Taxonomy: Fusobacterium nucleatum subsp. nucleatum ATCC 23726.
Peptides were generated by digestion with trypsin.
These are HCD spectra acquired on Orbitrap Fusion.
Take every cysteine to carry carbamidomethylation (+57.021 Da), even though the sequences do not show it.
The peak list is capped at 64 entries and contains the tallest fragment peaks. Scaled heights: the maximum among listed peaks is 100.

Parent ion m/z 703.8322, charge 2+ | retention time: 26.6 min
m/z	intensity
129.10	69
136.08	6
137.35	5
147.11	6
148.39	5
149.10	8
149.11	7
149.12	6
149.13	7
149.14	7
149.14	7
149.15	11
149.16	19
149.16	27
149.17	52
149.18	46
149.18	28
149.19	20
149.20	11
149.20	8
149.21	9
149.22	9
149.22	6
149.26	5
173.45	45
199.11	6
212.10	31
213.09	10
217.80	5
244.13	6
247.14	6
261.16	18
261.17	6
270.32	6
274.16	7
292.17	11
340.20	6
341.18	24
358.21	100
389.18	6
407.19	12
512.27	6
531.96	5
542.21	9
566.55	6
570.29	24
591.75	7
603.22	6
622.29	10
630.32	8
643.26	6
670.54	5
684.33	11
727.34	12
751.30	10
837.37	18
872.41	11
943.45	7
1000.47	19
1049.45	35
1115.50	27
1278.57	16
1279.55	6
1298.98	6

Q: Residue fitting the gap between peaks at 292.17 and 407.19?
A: A difference of 115.02 is observed; it matches aspartate (D), residue mass 115.03.

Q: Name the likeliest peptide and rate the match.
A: KYDGASTNPDPNK
Assignment confidence: 99%

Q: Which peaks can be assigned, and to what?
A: 147.11 y1, 261.16 y2, 358.21 y3, 570.29 y5, 684.33 y6, 872.41 y8, 943.45 y9, 1000.47 y10, 1115.50 y11, 1278.57 y12, 292.17 b2, 407.19 b3, 622.29 b6, 837.37 b8, 1049.45 b10, 129.10 y1-H2O, 244.13 y2-NH3, 340.20 y3-H2O, 341.18 y3-NH3, 274.16 b2-H2O, 389.18 b3-H2O, 136.08 imm Y

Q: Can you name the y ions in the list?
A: y1, y2, y3, y5, y6, y8, y9, y10, y11 and y12.

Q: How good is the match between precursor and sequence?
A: The theoretical value, m/z 703.8310, yields a relative error of +1.8 ppm.